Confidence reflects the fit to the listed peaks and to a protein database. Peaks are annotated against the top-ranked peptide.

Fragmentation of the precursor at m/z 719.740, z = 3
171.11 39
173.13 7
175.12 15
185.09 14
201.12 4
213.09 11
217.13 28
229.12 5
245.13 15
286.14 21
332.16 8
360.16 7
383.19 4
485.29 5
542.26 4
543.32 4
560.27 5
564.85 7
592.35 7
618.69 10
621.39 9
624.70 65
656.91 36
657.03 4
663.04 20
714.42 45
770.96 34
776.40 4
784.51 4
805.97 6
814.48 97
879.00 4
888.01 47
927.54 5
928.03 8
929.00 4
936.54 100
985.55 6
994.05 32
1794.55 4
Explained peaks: 175.12 y1, 784.51 y7, 564.85 y10++, 621.39 y11++, 656.91 y12++, 714.42 y13++, 770.96 y14++, 814.48 y15++, 888.01 y16++, 936.54 y17++, 624.70 y17+++, 994.05 y18++, 663.04 y18+++, 171.11 b2, 286.14 b3, 383.19 b4, 805.97 y15-NH3++, 879.00 y16-H2O++, 928.03 y17-NH3++, 985.55 y18-NH3++, 173.13 SL-CO internal, 185.09 DP-CO internal, 201.12 SL internal, 213.09 DP internal, 217.13 PF-CO internal, 229.12 ID internal, 245.13 PF internal, 332.16 PFS internal, 360.16 DPF internal, 560.27 PFSLD internal
Top hit: GIDPFSLDALSKEGIVALRR
Reliability: 99%
Close rivals: -
Formula: C96H161N27O29; Calculated mass: 2156.1954 Da; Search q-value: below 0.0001; Residues the ladder does not order: G1-I2, S11-E13, G14-R19

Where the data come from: Taxon: Homo sapiens. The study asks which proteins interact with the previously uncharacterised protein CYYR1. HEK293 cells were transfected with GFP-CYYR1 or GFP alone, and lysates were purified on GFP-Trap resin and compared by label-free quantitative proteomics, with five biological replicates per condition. Enzymatic digestion was performed using trypsin. The fragmentation method was HCD, and the measurements were made on Q Exactive HF-X.